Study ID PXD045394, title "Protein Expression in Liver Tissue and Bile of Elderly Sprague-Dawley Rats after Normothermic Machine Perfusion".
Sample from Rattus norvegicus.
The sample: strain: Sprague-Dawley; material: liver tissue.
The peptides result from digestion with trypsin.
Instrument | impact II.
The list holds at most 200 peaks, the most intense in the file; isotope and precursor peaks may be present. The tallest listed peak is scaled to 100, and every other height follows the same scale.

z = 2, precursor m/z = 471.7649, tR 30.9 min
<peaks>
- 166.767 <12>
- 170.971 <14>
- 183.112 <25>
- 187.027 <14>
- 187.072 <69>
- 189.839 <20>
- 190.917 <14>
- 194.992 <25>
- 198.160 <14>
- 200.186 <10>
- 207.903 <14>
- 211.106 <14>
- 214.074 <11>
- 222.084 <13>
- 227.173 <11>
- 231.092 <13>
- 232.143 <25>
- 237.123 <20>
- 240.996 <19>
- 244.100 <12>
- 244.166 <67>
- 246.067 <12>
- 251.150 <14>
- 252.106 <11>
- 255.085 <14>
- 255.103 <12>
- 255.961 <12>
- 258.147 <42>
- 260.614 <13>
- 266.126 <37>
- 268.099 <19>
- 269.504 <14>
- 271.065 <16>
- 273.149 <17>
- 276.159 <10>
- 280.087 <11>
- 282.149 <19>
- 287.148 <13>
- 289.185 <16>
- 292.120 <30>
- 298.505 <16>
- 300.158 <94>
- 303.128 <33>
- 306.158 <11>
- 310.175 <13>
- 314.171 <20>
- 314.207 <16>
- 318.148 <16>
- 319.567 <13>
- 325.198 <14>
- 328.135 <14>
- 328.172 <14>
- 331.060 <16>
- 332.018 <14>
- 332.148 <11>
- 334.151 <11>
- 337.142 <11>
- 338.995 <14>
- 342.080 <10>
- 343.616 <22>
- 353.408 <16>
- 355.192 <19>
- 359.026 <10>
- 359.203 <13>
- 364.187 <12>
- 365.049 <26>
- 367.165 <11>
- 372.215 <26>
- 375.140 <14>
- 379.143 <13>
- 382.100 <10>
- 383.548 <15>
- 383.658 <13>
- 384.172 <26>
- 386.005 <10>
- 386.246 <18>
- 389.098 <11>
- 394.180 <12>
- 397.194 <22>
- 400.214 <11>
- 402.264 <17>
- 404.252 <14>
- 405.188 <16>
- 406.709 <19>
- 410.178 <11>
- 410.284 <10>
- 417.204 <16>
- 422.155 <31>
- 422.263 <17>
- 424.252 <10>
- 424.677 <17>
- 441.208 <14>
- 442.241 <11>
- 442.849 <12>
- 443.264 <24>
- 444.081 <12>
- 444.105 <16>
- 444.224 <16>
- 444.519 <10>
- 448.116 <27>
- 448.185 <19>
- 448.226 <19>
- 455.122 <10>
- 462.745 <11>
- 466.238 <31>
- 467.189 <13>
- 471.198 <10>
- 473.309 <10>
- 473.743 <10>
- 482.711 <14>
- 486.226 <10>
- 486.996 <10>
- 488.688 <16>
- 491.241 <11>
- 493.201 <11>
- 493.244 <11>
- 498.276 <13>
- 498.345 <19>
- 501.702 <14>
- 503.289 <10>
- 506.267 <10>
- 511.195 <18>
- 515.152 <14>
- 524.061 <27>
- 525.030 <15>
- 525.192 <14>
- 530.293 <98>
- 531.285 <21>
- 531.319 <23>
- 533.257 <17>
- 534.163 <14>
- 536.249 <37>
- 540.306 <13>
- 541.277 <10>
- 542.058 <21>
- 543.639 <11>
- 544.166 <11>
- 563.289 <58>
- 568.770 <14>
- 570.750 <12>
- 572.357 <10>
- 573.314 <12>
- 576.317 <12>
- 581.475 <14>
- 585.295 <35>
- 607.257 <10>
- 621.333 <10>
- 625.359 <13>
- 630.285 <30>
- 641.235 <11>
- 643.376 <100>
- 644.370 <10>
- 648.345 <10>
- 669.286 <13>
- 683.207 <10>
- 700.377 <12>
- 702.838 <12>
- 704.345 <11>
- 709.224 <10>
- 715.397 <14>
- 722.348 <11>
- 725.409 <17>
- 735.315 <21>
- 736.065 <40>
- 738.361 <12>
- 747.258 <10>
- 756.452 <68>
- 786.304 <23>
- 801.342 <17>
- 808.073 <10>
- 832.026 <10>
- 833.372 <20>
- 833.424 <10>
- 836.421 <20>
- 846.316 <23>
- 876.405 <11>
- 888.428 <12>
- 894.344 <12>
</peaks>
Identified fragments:
m/z 244.166: y2 +PK
m/z 443.264: y4 +AQ
m/z 530.293: y5 +S
m/z 643.376: y6 +L
m/z 756.452: y7 +L
m/z 187.072: b2 +DA
m/z 300.158: b3 +L
m/z 355.192: y3-NH3
m/z 625.359: y6-H2O
m/z 282.149: b3-H2O
m/z 314.207: internal-LLS
Call: DALLSAQPK (0.98)
Modified residues: none
Formula: C41H71N11O14
Monoisotopic mass: 941.5182 Da
Precursor mass error: -3.1 ppm
Share of listed intensity explained: 18%
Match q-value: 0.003
Measured neutral mass: 941.515 Da
Stretches of unproven order: D1-A2, A6-Q7, P8-K9